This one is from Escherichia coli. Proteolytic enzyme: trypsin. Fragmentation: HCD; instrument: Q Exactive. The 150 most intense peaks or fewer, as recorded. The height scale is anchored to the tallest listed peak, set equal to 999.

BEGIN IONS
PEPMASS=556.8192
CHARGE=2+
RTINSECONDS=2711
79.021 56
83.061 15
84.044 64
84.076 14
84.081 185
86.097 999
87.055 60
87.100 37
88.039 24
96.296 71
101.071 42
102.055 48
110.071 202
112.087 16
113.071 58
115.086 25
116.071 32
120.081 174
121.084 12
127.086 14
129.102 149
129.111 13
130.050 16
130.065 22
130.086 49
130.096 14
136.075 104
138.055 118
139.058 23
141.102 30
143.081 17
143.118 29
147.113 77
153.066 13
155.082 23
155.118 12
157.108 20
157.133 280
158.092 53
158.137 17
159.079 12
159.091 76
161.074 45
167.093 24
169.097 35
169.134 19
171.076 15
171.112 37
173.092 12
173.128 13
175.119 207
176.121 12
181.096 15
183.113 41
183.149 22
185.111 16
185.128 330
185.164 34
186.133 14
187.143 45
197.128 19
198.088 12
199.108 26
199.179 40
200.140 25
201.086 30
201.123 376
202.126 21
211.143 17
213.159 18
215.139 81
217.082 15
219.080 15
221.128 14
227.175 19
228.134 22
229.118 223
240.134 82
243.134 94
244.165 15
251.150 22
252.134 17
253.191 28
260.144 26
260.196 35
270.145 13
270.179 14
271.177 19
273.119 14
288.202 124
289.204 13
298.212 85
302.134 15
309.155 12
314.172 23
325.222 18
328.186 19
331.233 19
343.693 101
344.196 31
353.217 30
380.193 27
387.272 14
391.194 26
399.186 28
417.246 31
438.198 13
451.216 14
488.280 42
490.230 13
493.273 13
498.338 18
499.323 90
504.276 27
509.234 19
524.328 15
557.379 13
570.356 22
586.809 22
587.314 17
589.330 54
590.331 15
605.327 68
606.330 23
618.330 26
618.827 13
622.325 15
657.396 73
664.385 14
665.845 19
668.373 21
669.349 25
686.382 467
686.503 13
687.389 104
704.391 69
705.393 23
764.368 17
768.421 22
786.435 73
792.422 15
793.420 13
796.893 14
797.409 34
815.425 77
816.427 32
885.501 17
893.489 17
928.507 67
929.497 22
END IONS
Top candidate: ALLEPTAELR
Conf.: 0.99
Competing matches: nothing close
Modifications: none; Calculated monoisotopic mass: 1111.6237 Da; Backbone bonds with an ion: 8 of 9; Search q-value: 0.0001; Protein match: L-rhamnose isomerase (rhaA, P58506); Residues: 352-361; Protein's organism: Escherichia coli; Order not fixed by the main ion series: A1-L2
Fragment assignments: y1 +R 175.119, y2 +L 288.202, y3 +E 417.246, y4 +A 488.280, y5 +T 589.330, y6 +P 686.382, y6^2 343.693, y7 +E 815.425, y8 +L 928.507, b2 +AL 185.128, b3 +L 298.212, y1-H2O 157.108, y1-NH3 158.092, y2-NH3 271.177, y6-H2O 668.373, y6-NH3 669.349, y7-H2O 797.409, a2 157.133, int(TA-H2O) 155.082, int(PT-CO) 171.112, int(TA) 173.092, int(PT-H2O) 181.096, int(PT) 199.108, int(LL-CO) 199.179, int(AE) 201.086, int(LE-CO) 215.139, int(LL) 227.175, int(LE) 243.134, int(PTA-H2O) 252.134, int(PTA) 270.145, int(TAE) 302.134, int(AEL) 314.172, int(EPTA) 399.186, imm E-H2O 84.044, imm L/I 86.097, imm E 102.055, imm R-NH3 112.087, imm L/I isotope 87.100, a2 isotope 158.137, y1 isotope 176.121, b2 isotope 186.133, y2 isotope 289.204, y6^2 isotope 344.196, y5 isotope 590.331, y6 isotope 687.389, y7 isotope 816.427
Another precursor seems to contribute: DLVESAPAALK (2+), giving y1 147.113, b2 229.118, y2 260.196, b3 328.186, y3 331.233, y5 499.323, y6 570.356, y7 657.396, y8 786.435, y9 885.501